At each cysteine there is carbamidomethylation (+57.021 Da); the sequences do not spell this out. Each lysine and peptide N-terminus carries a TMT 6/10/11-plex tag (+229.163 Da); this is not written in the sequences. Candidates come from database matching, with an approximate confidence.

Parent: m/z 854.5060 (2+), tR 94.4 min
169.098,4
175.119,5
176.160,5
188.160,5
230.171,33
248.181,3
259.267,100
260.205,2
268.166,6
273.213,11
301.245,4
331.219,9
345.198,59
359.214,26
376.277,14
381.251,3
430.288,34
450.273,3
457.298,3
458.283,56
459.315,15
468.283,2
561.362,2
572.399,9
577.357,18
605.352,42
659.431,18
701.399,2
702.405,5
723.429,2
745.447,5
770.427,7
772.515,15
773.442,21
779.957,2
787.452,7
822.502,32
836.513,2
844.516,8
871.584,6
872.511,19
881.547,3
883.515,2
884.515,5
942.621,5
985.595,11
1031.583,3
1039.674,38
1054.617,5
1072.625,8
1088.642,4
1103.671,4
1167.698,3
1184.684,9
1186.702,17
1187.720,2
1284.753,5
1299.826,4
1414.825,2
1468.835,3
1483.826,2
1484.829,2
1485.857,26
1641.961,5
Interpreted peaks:
ion	m/z
y1	376.277
y4	723.429
y5	836.513
y8	1103.671
b1	345.198
b2	458.283
b3	605.352
b4	702.405
b5	773.442
b6	872.511
b7	985.595
b8	1072.625
y2-CH4SO	459.315
y3-CH4SO	572.399
y4-CH4SO	659.431
y5-CH4SO	772.515
y6-CH4SO	871.584
y7-CH4SO	942.621
y8-CH4SO	1039.674
y10-CH4SO	1299.826
b8-H2O	1054.617
b9-H2O	1167.698
a2	430.288
a3	577.357
a5	745.447
a6	844.516
int(PAV)	268.166
int(PAVL)	381.251
int(PAVLS)	468.283
whole tag	230.171
Assignment: DIFPAVLSLM[Oxidation]K [confident, 99%]
Molecular formula: C74[13C]8H136N14[15N]2O20S; Error: -4.2 ppm; Species: Bacillus subtilis; Measured neutral mass: 1706.997 Da; Residues the ladder does not order: L9-M10

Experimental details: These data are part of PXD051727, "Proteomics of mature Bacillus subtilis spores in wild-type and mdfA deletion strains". The sample originates from Bacillus subtilis PY79. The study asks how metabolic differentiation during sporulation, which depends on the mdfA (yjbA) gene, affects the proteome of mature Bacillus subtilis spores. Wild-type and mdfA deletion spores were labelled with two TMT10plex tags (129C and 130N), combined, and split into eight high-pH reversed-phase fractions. The sample: strain: PY79; material: mature spores; extract: high pH reversed-phase peptide fraction; fraction: 7. Digestion protease: trypsin. These spectra were measured on Orbitrap Fusion.